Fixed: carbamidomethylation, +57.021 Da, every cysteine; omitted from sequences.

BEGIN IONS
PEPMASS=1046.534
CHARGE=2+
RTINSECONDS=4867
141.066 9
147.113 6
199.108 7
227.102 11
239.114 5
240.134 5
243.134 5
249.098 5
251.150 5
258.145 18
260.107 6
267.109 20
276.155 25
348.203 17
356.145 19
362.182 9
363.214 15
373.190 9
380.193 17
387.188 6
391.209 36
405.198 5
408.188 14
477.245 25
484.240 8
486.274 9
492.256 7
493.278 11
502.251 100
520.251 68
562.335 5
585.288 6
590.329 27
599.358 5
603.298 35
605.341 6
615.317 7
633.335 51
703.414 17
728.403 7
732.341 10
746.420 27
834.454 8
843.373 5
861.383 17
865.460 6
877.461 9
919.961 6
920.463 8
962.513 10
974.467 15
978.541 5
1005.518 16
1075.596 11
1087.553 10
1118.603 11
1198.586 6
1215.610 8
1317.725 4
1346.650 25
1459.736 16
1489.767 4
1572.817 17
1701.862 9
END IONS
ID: [+43.0058]-PLHELIMQLLEETPEEK - very high, 99%
Mods: carbamylation on the N-terminus | Matched intensity: 82% | Cleavages seen: 16 of 16 | Species: Homo sapiens | Residues the ladder does not order: none
Annotated peaks: 141.066 -> b1 | 147.113 -> y1 | 199.108 -> internal TP | 227.102 -> internal PE | 239.114 -> internal HE-CO | 243.134 -> internal EL | 249.098 -> internal HE-H2O | 251.150 -> internal LH | 258.145 -> y2-H2O | 260.107 -> internal MQ | 267.109 -> internal HE | 276.155 -> y2 | 356.145 -> internal PEE | 362.182 -> internal LHE-H2O | 363.214 -> a3 | 373.190 -> internal IMQ | 380.193 -> internal LHE | 387.188 -> y3-H2O | 391.209 -> b3 | 405.198 -> y3 | 484.240 -> y4-H2O | 486.274 -> internal LIMQ | 492.256 -> a4 | 493.278 -> internal LHEL | 502.251 -> y4 | 520.251 -> b4 | 585.288 -> y5-H2O | 603.298 -> y5 | 605.341 -> a5 | 633.335 -> b5 | 728.403 -> b6-H2O | 732.341 -> y6 | 746.420 -> b6 | 843.373 -> y7-H2O | 861.383 -> y7 | 877.461 -> b7 | 919.961 -> y15++ | 920.463 -> y15++ M+1 | 974.467 -> y8 | 1005.518 -> b8 | 1087.553 -> y9 | 1118.603 -> b9 | 1198.586 -> y10-NH3 | 1215.610 -> y10 | 1346.650 -> y11 | 1459.736 -> y12 | 1489.767 -> b12 | 1572.817 -> y13 | 1701.862 -> y14

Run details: Biological source: Homo sapiens. The digesting enzyme was trypsin. Precursor fragmentation: HCD.